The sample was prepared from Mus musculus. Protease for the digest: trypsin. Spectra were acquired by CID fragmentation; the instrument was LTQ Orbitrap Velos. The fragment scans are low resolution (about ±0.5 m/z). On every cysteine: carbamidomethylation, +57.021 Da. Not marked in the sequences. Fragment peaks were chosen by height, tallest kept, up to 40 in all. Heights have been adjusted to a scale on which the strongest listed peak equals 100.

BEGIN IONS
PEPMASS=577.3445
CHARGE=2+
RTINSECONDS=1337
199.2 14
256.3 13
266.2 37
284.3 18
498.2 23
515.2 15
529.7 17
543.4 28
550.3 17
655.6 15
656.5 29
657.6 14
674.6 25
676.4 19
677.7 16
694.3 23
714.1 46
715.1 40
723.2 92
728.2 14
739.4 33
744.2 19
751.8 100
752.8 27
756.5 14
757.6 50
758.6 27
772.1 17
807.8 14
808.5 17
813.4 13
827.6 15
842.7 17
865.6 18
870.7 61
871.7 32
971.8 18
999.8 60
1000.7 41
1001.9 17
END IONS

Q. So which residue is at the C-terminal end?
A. Lysine, K.

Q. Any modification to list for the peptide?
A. Yes. To be listed: a heavy SILAC label on R1 and a heavy SILAC label on K9.

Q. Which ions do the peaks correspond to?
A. 284.3 -> y2 +EK[+8.0142]; 758.6 -> y6; 543.4 -> b4; 656.5 -> b5 +I; 757.6 -> b6 +T; 870.7 -> b7 +L; 999.8 -> b8 +E; 266.2 -> y2-H2O; 842.7 -> a7 or y7-NH3; 657.6 -> b5 iso1; 871.7 -> b7 iso1; 1000.7 -> b8 iso1

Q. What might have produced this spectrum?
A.
1. R[+10.0083]QTFITLEK[+8.0142], 99%

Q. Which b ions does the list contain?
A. b4, b5, b6, b7 and b8.

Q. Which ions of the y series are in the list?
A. y2 and y6.

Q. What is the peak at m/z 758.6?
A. m/z 758.6 is labelled y6, which refers to the last 6 residues (FITLEK), charge 1+.